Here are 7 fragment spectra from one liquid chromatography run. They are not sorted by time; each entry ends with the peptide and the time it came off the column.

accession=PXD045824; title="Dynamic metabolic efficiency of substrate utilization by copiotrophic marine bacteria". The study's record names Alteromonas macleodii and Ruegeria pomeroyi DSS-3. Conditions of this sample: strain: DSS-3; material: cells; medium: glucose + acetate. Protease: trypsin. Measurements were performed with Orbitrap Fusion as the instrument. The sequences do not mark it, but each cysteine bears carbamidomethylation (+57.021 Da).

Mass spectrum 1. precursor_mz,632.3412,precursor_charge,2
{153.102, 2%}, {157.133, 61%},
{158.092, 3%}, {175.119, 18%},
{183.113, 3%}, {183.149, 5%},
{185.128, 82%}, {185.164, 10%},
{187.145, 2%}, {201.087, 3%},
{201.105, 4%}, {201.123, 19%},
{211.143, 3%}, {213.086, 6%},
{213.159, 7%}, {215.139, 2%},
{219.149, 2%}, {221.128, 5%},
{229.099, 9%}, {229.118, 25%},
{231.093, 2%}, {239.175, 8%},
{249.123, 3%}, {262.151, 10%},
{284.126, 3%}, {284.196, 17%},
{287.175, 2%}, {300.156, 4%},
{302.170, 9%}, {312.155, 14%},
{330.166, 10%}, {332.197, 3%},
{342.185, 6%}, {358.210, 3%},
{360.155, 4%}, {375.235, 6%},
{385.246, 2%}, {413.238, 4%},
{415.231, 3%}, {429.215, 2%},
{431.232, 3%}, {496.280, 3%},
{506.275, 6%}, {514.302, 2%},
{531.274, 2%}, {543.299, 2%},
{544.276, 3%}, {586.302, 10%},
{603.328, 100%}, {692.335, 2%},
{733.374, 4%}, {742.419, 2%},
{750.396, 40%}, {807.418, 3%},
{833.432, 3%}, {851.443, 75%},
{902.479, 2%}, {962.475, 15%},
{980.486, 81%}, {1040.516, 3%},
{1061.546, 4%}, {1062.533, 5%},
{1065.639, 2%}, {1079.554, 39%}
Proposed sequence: ALVETFPMISR
Match probability: 99%
Next best: -
Fragment assignments:
y1: 175.119
y2: 262.151
y3: 375.235
y4: 506.275
y5: 603.328
y5++: 302.170
y6: 750.396
y7: 851.443
y8: 980.486
y9: 1079.554
b2: 185.128
b3: 284.196
b4: 413.238
y1-NH3: 158.092
y3-NH3: 358.210
y5-NH3: 586.302
y6-NH3: 733.374
y7-H2O: 833.432
y8-H2O: 962.475
y9-H2O: 1061.546
y9-NH3: 1062.533
y9-H2O++: 531.274
b5-H2O: 496.280
a2: 157.133
a4: 385.246
int. IS-H2O: 183.113
int. LV-CO: 185.164
int. PM-CO: 201.105
int. IS: 201.123
int. LV: 213.159
int. TF-CO: 221.128
int. PM: 229.099
int. VE: 229.118
int. TF: 249.123
int. VET-H2O: 312.155
int. VET: 330.166
int. PMI: 342.185
int. PMIS: 429.215
Retention time: 97.7 min

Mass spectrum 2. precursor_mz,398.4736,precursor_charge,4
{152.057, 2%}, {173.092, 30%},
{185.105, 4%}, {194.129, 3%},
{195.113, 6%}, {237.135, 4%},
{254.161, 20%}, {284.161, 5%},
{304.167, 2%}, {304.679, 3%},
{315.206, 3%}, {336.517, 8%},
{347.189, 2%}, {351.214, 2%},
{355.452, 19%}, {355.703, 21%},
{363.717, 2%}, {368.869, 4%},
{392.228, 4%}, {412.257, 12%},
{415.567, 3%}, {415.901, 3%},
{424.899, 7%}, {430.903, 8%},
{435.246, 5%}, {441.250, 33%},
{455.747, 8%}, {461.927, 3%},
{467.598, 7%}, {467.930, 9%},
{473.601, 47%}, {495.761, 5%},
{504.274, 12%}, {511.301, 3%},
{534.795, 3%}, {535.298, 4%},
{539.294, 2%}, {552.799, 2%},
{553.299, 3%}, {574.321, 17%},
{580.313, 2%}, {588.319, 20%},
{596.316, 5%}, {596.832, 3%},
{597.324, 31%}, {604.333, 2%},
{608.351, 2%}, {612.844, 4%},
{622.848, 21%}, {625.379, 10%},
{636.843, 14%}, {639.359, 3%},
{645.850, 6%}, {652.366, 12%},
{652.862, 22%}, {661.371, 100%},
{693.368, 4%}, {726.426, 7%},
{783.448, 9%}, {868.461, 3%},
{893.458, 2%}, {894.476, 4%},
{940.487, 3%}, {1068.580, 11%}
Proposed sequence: TAPPRPSTGTGRPPAK
Match probability: 99%
Next best: -
Fragment assignments:
y3: 315.206
y4: 412.257
y6: 625.379
y7: 726.426
y7++: 363.717
y8: 783.448
y8++: 392.228
y11: 1068.580
y11++: 534.795
y12++: 612.844
y13++: 661.371
y13+++: 441.250
y14+++: 473.601
y14++++: 355.452
b2: 173.092
y6-NH3: 608.351
y6-NH3++: 304.679
y12-NH3++: 604.333
y13-H2O++: 652.366
y13-NH3++: 652.862
int. PP: 195.113
int. PR: 254.161
int. PPR: 351.214
int. PPRPS: 535.298
int. PRPST: 539.294
int. PRPSTG: 596.316
y14++++ iso1: 355.703
Retention time: 32.2 min

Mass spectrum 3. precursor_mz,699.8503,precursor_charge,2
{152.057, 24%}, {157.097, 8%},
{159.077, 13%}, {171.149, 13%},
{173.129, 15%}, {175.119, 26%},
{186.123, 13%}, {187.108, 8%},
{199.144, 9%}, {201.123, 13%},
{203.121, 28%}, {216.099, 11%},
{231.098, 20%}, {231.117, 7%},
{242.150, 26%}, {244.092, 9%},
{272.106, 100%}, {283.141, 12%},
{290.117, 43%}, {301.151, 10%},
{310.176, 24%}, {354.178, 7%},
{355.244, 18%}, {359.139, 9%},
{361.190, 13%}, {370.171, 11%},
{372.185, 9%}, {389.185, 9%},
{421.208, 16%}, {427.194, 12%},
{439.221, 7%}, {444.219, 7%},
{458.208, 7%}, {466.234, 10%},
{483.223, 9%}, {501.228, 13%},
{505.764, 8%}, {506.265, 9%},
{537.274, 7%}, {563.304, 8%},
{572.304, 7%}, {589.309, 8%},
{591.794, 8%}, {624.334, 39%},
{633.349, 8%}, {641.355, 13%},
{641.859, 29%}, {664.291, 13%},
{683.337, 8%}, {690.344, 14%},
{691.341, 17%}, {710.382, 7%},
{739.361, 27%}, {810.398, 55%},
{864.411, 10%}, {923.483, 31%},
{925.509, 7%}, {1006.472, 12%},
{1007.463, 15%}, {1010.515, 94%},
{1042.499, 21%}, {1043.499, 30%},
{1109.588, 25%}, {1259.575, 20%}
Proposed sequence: GTMVSIADGKEYK
Match probability: 99%
Next best: -
Fragment assignments:
y2: 310.176
y3: 439.221
y5: 624.334
y6: 739.361
y7: 810.398
y8: 923.483
y9: 1010.515
y9++: 505.764
y10: 1109.588
b2: 159.077
b3: 290.117
b4: 389.185
y3-H2O: 421.208
b3-H2O: 272.106
b5-H2O: 458.208
a4: 361.190
parent-NH3++: 691.341
int. SI-CO: 173.129
int. GK: 186.123
int. VS: 187.108
int. SI: 201.123
int. MV-CO: 203.121
int. MV: 231.117
int. ADG: 244.092
int. DGK: 301.151
int. ADGK: 372.185
y9++ iso1: 506.265
Retention time: 56.4 min

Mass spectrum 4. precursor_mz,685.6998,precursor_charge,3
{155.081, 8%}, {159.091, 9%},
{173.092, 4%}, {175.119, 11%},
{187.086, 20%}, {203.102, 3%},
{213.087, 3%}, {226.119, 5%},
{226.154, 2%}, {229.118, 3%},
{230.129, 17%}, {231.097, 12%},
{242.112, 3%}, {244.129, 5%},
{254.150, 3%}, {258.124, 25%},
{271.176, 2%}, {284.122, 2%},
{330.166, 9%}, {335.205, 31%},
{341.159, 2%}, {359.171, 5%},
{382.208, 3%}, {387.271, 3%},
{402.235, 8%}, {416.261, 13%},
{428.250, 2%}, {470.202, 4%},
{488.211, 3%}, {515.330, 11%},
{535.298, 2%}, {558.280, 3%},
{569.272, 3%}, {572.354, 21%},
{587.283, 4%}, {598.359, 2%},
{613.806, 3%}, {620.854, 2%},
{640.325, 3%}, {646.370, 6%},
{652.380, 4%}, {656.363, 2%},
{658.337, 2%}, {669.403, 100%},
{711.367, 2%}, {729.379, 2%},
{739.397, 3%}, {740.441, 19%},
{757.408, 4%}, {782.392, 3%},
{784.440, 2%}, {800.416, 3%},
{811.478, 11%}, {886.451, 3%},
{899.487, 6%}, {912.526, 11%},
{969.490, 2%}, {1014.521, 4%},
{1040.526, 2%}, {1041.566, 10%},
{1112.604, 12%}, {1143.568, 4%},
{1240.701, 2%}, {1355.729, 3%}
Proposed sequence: AWTEVLDKAETAAPGVGALR
Match probability: 99%
Next best: -
Fragment assignments:
y1: 175.119
y4: 416.261
y5: 515.330
y6: 572.354
y7: 669.403
y7++: 335.205
y8: 740.441
y9: 811.478
y10: 912.526
y11: 1041.566
y12: 1112.604
y13: 1240.701
y13++: 620.854
y14: 1355.729
y16++: 784.440
y18++: 899.487
b2: 258.124
b3: 359.171
b4: 488.211
b5: 587.283
b9: 1014.521
b10: 1143.568
y2-NH3: 271.176
y7-NH3: 652.380
b3-H2O: 341.159
b4-H2O: 470.202
b5-H2O: 569.272
b11-H2O++: 613.806
a2: 230.129
int. PG: 155.081
int. TA: 173.092
int. TE-CO: 203.102
int. TE-H2O: 213.087
int. APG: 226.119
int. EV: 229.118
int. TE: 231.097
int. DK: 244.129
int. PGV: 254.150
int. TEV: 330.166
int. PGVGA: 382.208
int. LDKA: 428.250
immonium W: 159.091
Retention time: 103.8 min

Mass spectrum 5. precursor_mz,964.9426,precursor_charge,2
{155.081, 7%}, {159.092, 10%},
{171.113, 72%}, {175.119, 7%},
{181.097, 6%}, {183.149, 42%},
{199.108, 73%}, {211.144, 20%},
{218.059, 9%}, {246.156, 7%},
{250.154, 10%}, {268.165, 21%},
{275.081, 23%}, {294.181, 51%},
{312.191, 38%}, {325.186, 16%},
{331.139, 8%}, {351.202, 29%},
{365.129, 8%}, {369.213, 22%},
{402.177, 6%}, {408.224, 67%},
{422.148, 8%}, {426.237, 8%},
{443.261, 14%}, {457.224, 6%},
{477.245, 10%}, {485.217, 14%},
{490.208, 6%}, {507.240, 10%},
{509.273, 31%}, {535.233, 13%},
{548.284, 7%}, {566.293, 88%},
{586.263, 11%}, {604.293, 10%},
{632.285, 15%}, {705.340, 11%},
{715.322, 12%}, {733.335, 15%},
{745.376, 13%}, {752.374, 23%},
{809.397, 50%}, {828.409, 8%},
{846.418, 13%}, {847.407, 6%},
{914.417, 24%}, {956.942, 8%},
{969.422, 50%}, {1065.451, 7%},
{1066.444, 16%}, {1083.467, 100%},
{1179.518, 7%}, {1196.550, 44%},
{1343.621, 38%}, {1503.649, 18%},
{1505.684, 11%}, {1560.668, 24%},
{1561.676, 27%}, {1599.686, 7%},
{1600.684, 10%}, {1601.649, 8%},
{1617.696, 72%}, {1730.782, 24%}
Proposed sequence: TPLGGCFINCGWGTGGFK
Match probability: 99%
Next best: -
Fragment assignments:
y2: 294.181
y3: 351.202
y4: 408.224
y5: 509.273
y6: 566.293
y7: 752.374
y8: 809.397
y9: 969.422
y9++: 485.217
y10: 1083.467
y11: 1196.550
y12: 1343.621
y13: 1503.649
y14: 1560.668
y15: 1617.696
y16: 1730.782
y17++: 914.417
b2: 199.108
b3: 312.191
b4: 369.213
b5: 426.237
b6: 586.263
b7: 733.335
b8: 846.418
y6-H2O: 548.284
y10-H2O: 1065.451
y10-NH3: 1066.444
y11-NH3: 1179.518
y15-H2O: 1599.686
b2-H2O: 181.097
b7-H2O: 715.322
b8-H2O: 828.409
a2: 171.113
a7: 705.340
int. PL-CO: 183.149
int. PL: 211.144
int. GC: 218.059
int. PLG: 268.165
int. NC: 275.081
int. PLGG: 325.186
int. GCF: 365.129
int. GWGT: 402.177
int. GGCF: 422.148
int. CFIN: 535.233
int. PLGGCF: 632.285
immonium W: 159.092
y14 iso1: 1561.676
y15-H2O iso1: 1600.684
Retention time: 109.0 min

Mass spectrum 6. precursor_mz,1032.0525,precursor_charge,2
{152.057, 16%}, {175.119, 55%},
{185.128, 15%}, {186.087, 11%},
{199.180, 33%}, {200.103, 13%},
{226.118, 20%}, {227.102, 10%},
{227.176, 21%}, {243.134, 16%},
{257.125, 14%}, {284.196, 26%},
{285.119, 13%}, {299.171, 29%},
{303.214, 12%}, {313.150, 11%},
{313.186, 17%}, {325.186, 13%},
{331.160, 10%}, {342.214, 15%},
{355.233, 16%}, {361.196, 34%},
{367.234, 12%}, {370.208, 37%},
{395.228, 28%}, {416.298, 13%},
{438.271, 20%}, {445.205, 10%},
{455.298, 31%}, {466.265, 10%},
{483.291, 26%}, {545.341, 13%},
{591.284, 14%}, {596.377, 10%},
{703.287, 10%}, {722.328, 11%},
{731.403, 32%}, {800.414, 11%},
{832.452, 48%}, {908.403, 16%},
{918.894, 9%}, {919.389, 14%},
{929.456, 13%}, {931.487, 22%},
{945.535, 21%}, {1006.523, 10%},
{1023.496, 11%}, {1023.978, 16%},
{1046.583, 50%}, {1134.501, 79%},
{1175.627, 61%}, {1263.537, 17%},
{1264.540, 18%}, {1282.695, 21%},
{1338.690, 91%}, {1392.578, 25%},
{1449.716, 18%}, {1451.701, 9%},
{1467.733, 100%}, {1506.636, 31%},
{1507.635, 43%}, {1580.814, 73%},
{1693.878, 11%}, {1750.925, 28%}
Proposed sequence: LAQGLLEYETLTGEEIKR
Match probability: 99%
Next best: -
Fragment assignments:
y1: 175.119
y2: 303.214
y3: 416.298
y4: 545.341
y6: 731.403
y7: 832.452
y8: 945.535
y9: 1046.583
y10: 1175.627
y11: 1338.690
y12: 1467.733
y13: 1580.814
y15: 1750.925
b2: 185.128
b3: 313.186
b4: 370.208
b5: 483.291
b6: 596.377
y12-H2O: 1449.716
y16-NH3++: 931.487
b5-NH3: 466.265
a4: 342.214
a5: 455.298
int. QG: 186.087
int. AQ: 200.103
int. LE: 243.134
int. AQG: 257.125
int. GLL: 284.196
int. QGL: 299.171
Likely also present: LISDKNEEPEWMTEWR, 2+, precursor 1031.98. Ions: b2 227.176, y2 361.196, y4 591.284, y5 722.328, b7 800.414, y6 908.403, b8 929.456, y8 1134.501, y9 1263.537, y11 1506.636
Retention time: 99.8 min

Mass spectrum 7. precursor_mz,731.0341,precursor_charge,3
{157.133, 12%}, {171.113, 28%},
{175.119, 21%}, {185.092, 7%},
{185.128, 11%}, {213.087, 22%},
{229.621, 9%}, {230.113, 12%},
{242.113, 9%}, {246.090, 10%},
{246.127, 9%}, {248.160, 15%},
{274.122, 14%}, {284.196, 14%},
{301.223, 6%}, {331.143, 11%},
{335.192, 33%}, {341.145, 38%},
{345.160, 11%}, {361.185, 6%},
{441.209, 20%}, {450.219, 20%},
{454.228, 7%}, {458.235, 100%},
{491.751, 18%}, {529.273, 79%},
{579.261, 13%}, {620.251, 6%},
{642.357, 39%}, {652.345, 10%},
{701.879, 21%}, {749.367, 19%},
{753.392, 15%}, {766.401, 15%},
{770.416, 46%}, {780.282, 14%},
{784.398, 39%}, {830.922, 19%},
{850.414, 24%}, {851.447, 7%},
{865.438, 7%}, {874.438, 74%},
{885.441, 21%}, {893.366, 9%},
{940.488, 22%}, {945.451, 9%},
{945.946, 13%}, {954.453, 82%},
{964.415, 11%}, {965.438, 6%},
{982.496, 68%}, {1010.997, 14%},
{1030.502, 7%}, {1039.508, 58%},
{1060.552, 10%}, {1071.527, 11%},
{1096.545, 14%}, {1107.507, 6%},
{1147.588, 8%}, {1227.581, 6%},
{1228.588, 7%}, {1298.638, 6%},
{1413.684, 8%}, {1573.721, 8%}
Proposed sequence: LGLCSEEVRSPLTGLEDSTK
Match probability: 99%
Next best: -
Fragment assignments:
y2: 248.160
y3: 335.192
y4: 450.219
y5: 579.261
y7: 749.367
y8: 850.414
y10: 1060.552
y11: 1147.588
y12++: 652.345
y13++: 701.879
y14++: 766.401
y15++: 830.922
y16++: 874.438
y17++: 954.453
y18++: 1010.997
y19++: 1039.508
b2: 171.113
b3: 284.196
b11: 1228.588
y16-H2O++: 865.438
y17-H2O++: 945.451
y17-NH3++: 945.946
y19-H2O++: 1030.502
int. GLC: 331.143
Likely also present: LAGCSMCLAMNPDQLAPGER, 3+, precursor 731.00. Ions: y1 175.119, b2 185.128, y3 361.185, y4 458.235, y5 529.273, b6 620.251, y6 642.357, y7 770.416, b7 780.282, y8 885.441, b8 893.366, y9 982.496, y11 1227.581
Retention time: 94.6 min